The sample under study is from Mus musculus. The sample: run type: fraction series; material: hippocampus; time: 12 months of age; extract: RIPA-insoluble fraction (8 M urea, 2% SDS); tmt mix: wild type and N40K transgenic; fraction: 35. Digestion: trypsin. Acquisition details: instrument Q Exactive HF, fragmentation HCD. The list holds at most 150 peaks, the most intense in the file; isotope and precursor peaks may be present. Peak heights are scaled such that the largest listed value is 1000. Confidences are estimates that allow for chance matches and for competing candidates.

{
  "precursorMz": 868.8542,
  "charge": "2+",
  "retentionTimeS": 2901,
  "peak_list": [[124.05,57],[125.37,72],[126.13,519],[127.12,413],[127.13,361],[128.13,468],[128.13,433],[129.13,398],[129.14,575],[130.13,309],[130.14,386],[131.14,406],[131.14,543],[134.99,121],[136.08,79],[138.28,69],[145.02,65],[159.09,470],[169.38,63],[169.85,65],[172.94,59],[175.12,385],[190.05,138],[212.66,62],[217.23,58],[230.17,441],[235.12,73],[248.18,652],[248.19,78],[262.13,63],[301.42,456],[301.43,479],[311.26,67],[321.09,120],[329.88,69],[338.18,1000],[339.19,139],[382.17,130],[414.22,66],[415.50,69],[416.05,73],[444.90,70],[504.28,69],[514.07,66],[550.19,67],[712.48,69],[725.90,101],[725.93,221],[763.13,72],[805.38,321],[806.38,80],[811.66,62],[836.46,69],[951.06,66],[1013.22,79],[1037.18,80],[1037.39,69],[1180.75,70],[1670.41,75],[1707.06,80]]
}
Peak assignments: 175.12 (y(1)), 338.18 (y(2)), 805.38 (y(7)), 190.05 (b(1)), 321.09 (b(2)), 136.08 (Y immonium), 159.09 (W immonium), 126.13 (tag reporter), 127.12 (tag reporter), 127.13 (tag reporter), 128.13 (tag reporter), 128.13 (tag reporter), 129.13 (tag reporter), 129.14 (tag reporter), 130.13 (tag reporter), 130.14 (tag reporter), 131.14 (tag reporter), 131.14 (tag reporter), 339.19 (y(2) M+1), 806.38 (y(7) M+1)
ID: [Acetyl]-M[Oxidation]MWQC[Carbamidomethyl]HPSAPDYR
Match confidence: fairly confident
PTMs: acetylation on the N-terminus, oxidation on M1 and carbamidomethylation on C5 | Molecular formula: C74H105N21O22S3 | Monoisotopic mass: 1735.6905 Da | Explained intensity: 61% | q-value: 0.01